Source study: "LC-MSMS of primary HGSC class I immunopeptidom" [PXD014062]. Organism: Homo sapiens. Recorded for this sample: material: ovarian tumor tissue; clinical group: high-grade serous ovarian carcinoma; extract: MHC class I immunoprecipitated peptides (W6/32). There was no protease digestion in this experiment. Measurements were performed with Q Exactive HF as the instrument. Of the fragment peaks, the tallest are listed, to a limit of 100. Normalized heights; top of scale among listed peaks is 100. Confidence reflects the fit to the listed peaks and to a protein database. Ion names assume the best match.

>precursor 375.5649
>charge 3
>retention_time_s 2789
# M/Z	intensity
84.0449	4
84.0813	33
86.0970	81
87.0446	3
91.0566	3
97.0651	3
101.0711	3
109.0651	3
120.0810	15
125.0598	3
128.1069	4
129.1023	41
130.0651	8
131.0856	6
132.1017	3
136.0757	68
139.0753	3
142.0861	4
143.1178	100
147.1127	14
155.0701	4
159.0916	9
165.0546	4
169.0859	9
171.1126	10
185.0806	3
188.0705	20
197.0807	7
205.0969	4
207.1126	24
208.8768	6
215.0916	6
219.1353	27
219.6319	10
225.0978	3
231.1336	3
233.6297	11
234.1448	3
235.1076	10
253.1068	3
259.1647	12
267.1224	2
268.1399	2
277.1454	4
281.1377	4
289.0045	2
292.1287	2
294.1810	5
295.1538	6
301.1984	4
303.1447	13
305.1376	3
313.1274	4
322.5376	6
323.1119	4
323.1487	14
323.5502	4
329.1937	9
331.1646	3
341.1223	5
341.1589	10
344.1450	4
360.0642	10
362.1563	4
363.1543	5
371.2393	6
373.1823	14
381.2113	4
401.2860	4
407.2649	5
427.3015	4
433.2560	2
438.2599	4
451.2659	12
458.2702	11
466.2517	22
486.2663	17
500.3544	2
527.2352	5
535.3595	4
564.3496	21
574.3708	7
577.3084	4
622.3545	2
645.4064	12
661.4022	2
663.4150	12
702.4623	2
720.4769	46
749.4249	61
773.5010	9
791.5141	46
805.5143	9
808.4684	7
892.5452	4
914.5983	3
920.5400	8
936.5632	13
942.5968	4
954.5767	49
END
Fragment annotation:
- 147.11: y1 +K
- 294.18: y2 +F
- 407.26: y3 +L
- 535.36: y4 +K
- 720.48: y6 +GK
- 791.51: y7 +A
- 954.58: y8 +Y
- 171.11: b2 +GI
- 129.10: y1-H2O
- 143.12: a2
- 292.13: YAG internal
- 427.30: GKKL internal
- 84.08: imm K-NH3
- 86.10: imm L/I
- 120.08: imm F
- 136.08: imm Y
Sequence: GIYAGKKLFK (confidence 99%)
Modifications: none
Elemental formula: C55H89N13O12
Precursor error: -2.2 ppm
Explained intensity: 45%
Backbone bonds with an ion: 7 of 9
Protein's organism: Homo sapiens
Order not shown by the fragments: G1-I2, G5-K6